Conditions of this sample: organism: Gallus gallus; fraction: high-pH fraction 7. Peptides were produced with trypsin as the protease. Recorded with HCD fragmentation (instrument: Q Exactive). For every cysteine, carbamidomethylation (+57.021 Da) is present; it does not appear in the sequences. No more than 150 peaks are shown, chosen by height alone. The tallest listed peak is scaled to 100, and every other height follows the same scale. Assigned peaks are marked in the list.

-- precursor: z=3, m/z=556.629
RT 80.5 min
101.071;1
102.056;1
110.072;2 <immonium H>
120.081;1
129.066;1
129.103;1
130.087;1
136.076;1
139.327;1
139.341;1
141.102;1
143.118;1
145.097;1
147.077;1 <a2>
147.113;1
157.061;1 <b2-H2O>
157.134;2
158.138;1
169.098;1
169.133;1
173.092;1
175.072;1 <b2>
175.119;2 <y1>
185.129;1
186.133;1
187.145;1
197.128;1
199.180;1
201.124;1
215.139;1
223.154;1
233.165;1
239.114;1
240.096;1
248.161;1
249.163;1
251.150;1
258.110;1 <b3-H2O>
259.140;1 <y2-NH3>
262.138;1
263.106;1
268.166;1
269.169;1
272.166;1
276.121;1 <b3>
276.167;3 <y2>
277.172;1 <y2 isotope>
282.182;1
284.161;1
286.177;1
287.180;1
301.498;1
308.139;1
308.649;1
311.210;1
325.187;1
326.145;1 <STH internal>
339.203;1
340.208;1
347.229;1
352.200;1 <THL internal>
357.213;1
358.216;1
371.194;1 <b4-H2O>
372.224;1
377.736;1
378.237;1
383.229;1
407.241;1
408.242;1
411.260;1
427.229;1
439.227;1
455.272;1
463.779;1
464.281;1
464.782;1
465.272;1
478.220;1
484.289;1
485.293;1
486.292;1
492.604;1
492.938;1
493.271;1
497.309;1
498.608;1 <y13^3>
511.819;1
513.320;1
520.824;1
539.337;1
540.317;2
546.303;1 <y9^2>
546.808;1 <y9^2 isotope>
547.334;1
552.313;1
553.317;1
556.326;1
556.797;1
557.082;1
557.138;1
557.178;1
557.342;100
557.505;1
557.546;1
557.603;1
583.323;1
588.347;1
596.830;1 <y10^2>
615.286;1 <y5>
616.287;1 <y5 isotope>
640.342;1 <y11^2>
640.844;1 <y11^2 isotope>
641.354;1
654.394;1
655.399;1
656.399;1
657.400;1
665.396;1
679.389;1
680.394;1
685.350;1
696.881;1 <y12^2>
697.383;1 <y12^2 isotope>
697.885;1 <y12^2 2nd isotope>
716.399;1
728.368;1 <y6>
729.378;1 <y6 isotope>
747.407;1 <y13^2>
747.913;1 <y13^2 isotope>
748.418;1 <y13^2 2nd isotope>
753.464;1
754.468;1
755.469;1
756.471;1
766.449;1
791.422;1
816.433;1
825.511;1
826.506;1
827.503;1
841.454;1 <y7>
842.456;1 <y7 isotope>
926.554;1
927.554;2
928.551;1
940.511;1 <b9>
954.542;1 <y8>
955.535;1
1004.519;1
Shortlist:
* SSTLSTHLLIHSDTR, probability 99%
Chemical formula: C70H118N22O25; Theoretical neutral mass: 1666.8638 Da; Share of listed intensity explained: 13%